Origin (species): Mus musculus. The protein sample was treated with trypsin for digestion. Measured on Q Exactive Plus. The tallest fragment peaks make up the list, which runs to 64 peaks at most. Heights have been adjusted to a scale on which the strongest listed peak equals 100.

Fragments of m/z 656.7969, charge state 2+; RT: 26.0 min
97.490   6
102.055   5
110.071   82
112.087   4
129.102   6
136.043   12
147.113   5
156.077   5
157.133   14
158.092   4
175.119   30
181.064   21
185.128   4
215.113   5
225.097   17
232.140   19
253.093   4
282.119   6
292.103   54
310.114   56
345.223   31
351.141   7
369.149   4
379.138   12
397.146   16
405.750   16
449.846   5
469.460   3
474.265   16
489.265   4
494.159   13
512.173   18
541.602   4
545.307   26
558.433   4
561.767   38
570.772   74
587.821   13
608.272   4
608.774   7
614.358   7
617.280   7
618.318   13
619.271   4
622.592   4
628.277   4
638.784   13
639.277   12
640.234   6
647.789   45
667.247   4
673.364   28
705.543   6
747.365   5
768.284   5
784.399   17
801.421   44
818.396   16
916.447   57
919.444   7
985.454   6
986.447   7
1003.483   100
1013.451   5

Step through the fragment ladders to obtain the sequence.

The uncharged mass of the precursor at m/z 656.7969 (2+) is 1311.579 Da.

In the y series, reading runs from the C-terminus and begins at water plus a proton (19.018):
y1 175.119: +156.101 = R
y2 232.140: +57.021 = G
y3 345.223: +113.083 = L/I
y4 474.265: +129.042 = E
y5 545.307: +71.042 = A
y6 673.364: +128.057 = Q
y7 801.421: +128.057 = Q
y8 916.447: +115.026 = D
y9 1003.483: +87.036 = S
Step from the final y ion to the whole peptide (MH+): 309.10 = an unassigned stretch

b series from the N-terminal end, starting value H+ (1.007):
b? 310.114: +309.107 = an unassigned stretch
b? 397.146: +87.032 = S
b? 512.173: +115.027 = D
b? 640.234: +128.061 = Q
b? 768.284: +128.050 = Q

Reading, N- to C-terminus: {309.107}SDQQAELGR (unresolved stretches are given as masses). Leu and Ile weigh the same, so both are written L.

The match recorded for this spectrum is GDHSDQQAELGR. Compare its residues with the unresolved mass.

The gap of 309.107 is GDH, calculated 309.107.
Peptide mass: 1311.580 Da (calculated).

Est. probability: 99%
Explained peaks:
y1: 175.119
y2: 232.140
y3: 345.223
y4: 474.265
y5: 545.307
y6: 673.364
y7: 801.421
y8: 916.447
y9: 1003.483
y10^2: 570.772
y11^2: 628.277
b3: 310.114
b4: 397.146
b5: 512.173
b6: 640.234
b7: 768.284
y1-17: 158.092
y2-17: 215.113
y7-17: 784.399
y9-18: 985.454
y9-17: 986.447
y10-18^2: 561.767
y11-18^2: 619.271
b3-18: 292.103
b4-18: 379.138
b5-18: 494.159
a3: 282.119
a4: 369.149
precursor-18^2: 647.789
int. HS: 225.097
int. DH: 253.093
Imm-E: 102.055
Imm-H: 110.071
Imm-R-17: 112.087